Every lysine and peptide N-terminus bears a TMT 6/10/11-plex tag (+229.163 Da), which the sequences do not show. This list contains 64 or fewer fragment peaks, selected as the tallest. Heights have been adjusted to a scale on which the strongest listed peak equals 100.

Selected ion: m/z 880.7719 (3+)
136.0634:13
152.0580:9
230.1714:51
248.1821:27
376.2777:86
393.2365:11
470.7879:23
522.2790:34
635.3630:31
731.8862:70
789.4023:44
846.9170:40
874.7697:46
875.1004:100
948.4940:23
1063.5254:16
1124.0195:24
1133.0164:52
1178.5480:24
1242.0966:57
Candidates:
#1 YELPTDDDTYEEHRRDK (prob. 99%)
Mods: only the fixed ones; Chemical formula: C108[13C]8H176N28[15N]2O40; Calculated monoisotopic mass: 2639.2869 Da; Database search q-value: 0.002; Protein's organism: Homo sapiens; Neutral mass: 2639.294 Da; Order not shown by the fragments: P4-D6, T9-E12, H13-D16
Labelled peaks:
136.0634:13 [?]
152.0580:9 [?]
230.1714:51 [intact tag]
248.1821:27 [?]
376.2777:86 [y1]
393.2365:11 [b1]
470.7879:23 [y5++]
522.2790:34 [b2]
635.3630:31 [b3]
731.8862:70 [y9++]
789.4023:44 [y10++]
846.9170:40 [y11++]
874.7697:46 [parent-H2O+++]
875.1004:100 [parent-NH3+++]
948.4940:23 [b6]
1063.5254:16 [b7]
1124.0195:24 [b16-H2O++]
1133.0164:52 [b16++]
1178.5480:24 [b8]
1242.0966:57 [?]

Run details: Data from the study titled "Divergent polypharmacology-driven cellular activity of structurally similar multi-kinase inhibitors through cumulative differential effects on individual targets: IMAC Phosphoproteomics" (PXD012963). The specimen is from Homo sapiens. The sample: strain: NCI-H1155; material: cells; health: lung cancer cell line; dose: 1 µM; time: 3 h; extract: IMAC phosphopeptide enrichment; tmt channels: DMSO vehicle, foretinib, cabozantinib (duplicates each). Proteolysis: trypsin. Instrument for these spectra: Q Exactive.